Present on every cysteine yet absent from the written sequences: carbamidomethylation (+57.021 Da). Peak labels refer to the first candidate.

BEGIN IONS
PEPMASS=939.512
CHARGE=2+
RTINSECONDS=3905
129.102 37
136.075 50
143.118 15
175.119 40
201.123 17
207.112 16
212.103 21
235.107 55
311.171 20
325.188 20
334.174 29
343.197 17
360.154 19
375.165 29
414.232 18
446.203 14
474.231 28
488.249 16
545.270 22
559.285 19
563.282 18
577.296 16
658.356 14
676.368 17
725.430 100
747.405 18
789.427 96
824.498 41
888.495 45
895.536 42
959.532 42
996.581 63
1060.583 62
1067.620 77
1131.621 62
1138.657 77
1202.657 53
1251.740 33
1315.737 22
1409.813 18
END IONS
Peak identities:
| m/z | ion |
|---|---|
| 175.12 | y1 |
| 789.43 | y7 |
| 888.50 | y8 |
| 959.53 | y9 |
| 1060.58 | y10 |
| 1131.62 | y11 |
| 1202.66 | y12 |
| 1315.74 | y13 |
| 235.11 | b2 |
| 334.17 | b3 |
| 563.28 | b6 |
| 676.37 | b7 |
| 747.41 | b8 |
| 725.43 | y7-CH4SO |
| 824.50 | y8-CH4SO |
| 895.54 | y9-CH4SO |
| 996.58 | y10-CH4SO |
| 1067.62 | y11-CH4SO |
| 1138.66 | y12-CH4SO |
| 1251.74 | y13-CH4SO |
| 1409.81 | y15-CH4SO |
| 474.23 | b5-H2O |
| 545.27 | b6-H2O |
| 658.36 | b7-H2O |
| 207.11 | a2 |
| 343.20 | ASAL internal |
| 136.08 | imm Y |
Proposed sequence: YAVASALAATAVPALVM[Oxidation]SR
ID confidence: near certain
Formula: C83H140N22O25S
Theoretical neutral mass: 1877.0081 Da
Matched intensity: 82%
Backbone bonds with an ion: 10 of 18
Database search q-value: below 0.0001
Observed mass: 1877.009 Da

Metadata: Organism of origin: Phaeodactylum tricornutum. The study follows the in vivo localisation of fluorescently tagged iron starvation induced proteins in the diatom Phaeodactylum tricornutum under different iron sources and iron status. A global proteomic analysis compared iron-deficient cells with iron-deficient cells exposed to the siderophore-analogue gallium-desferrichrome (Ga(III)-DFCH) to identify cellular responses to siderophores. Experimental condition: material: cells. Protease: trypsin. Run on Q Exactive Plus.